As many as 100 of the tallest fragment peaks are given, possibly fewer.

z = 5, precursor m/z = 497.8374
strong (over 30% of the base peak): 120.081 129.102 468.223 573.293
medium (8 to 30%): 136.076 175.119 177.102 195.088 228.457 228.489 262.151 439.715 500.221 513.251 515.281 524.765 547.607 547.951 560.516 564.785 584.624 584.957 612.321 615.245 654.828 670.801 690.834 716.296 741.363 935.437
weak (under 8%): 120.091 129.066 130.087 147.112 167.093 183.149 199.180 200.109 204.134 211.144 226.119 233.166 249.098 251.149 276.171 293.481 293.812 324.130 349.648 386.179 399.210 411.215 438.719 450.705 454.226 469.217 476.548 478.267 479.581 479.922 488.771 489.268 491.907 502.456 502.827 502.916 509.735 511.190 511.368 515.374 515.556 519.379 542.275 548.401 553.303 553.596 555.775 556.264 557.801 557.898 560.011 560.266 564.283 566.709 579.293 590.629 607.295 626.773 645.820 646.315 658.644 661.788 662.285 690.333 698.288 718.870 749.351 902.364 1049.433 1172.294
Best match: DNRNDTEGFKYPLGHEVNHSR
Confidence: 0.99
Also possible: -
Modifications: none; Chemical formula: C105H157N35O36; Theoretical neutral mass: 2484.1530 Da; Mass error: -1.0 ppm; Share of listed intensity explained: 52%; Source protein: Breast cancer type 1 susceptibility protein (BRCA1, P38398); Neutral mass: 2484.151 Da
Fragment assignments: 573.293 = y10++; 120.081 = imm(F); 468.223 = y8++; 136.076 = imm(Y); 741.363 = y6+; 654.828 = y11++; 615.245 = b5+; 612.321 = y5+; 175.119 = y1+; 513.251 = y4+; 439.715 = y7++; 262.151 = y2+; 716.296 = b6+; 500.221 = b4+; 524.765 = y9++; 935.437 = y8+; 195.088 = int(GH); 547.607 = y14+++; 564.785 = y10-NH3++; 670.801 = b11++; 399.210 = y3+; 386.179 = b3+; 698.288 = b6-H2O+; 1049.433 = b9+; 183.149 = int(PL-CO); 646.315 = y11-NH3++; 645.820 = y11-H2O++; 902.364 = b8+; 167.093 = int(GH-CO); 349.648 = b6-H2O++; 479.581 = y12+++; 718.870 = y12++; 293.481 = y7+++; 211.144 = int(PL); 590.629 = y15+++; 324.130 = int(GHE); 662.285 = b11-NH3++; 200.109 = y3++; 661.788 = b11-H2O++; 564.283 = y10-H2O++; 276.171 = int(FK)

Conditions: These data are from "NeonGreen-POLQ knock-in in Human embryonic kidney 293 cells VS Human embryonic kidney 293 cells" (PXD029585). Biological source: Homo sapiens. The digestion used trypsin. Spectra were acquired by HCD fragmentation; the instrument was Orbitrap Exploris 480.